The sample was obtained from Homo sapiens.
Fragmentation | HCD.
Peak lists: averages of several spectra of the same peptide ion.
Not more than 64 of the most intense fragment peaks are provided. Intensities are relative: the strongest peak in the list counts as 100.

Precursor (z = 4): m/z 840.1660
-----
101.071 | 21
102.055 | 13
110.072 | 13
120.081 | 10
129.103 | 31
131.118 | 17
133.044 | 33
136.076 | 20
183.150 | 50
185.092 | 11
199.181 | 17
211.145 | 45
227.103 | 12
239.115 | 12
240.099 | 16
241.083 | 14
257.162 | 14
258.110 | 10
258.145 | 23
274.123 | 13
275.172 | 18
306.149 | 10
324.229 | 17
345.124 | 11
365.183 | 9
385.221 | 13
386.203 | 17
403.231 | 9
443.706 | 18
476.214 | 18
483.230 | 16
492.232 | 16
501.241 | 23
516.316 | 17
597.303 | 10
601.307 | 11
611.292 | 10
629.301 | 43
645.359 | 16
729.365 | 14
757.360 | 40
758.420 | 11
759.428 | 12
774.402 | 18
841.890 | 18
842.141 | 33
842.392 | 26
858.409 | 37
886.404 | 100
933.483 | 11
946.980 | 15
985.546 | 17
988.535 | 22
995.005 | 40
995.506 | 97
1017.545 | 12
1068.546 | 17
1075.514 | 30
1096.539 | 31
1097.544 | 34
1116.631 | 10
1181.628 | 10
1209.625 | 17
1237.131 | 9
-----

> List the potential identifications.
1. ERSQQQEPLLC(cam)PSYQSYFKTIEELQQK (99%)

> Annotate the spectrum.
101.071	imm. Q
102.055	a1
120.081	imm. F
129.103	y1-H2O
133.044	imm. C(cam)
136.076	imm. Y
183.150	int(PL-CO)
185.092	int(PS)
211.145	int(PL)
227.103	int(EP)
240.099	int(QE-H2O)
257.162	y2-H2O
258.110	int(QE)
258.145	y2-NH3
274.123	int(LC(cam))
275.172	y2
306.149	b5-H2O 2+
324.229	int(PLL)
345.124	int(C(cam)PS)
385.221	y3-H2O
386.203	y3-NH3
403.231	y3
443.706	b7 2+
476.214	int(PSYQ)
483.230	b4-H2O
492.232	b8 2+
501.241	b4
516.316	y4
601.307	a5
611.292	b5-H2O
629.301	b5
645.359	y5
729.365	a6
757.360	b6
774.402	y6
858.409	a7
886.404	b7
988.535	y8
995.005	y16 2+
1068.546	a9
1096.539	b9
1097.544	b9 isotope
1116.631	y9
1181.628	a10
1209.625	b10

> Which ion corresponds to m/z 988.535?
m/z 988.535 = y8; the last 8 residues (TIEELQQK), charge 1+.